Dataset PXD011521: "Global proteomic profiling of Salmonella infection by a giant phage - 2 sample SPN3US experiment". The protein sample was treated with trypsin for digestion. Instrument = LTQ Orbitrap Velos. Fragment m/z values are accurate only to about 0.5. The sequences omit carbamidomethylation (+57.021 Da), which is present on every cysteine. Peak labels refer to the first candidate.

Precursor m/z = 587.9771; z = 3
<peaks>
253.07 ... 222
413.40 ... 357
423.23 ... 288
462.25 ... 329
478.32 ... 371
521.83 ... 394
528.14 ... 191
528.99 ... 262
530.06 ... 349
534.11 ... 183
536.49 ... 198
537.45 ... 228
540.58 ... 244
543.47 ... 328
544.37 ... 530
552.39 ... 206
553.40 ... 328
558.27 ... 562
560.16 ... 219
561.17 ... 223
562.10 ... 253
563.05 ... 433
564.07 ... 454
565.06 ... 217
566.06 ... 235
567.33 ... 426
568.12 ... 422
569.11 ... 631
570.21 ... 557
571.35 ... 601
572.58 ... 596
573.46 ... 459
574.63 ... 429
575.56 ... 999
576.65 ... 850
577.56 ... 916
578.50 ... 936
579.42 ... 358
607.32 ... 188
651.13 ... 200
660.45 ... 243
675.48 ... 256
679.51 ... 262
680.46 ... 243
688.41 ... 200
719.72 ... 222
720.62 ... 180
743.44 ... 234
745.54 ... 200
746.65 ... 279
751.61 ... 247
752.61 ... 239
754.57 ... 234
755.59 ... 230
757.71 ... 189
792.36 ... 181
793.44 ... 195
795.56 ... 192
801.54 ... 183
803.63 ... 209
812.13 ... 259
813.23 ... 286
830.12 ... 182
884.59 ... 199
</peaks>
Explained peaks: 462.25 y4 | 575.56 y5 +I | 688.41 y6 +I | 578.50 y11 2+ | 813.23 y16 2+ | 253.07 b2 +HD | 423.23 b4 +AV | 607.32 b6 +LA | 651.13 b13 2+ | 679.51 b14 2+ +G | 528.99 b11-H2O 2+ | 536.49 b5 or y16-H2O 3+
Shortlist:
1) HDAVLASGGLH[Oxidation]IIGTER 55%
2) anything else 45%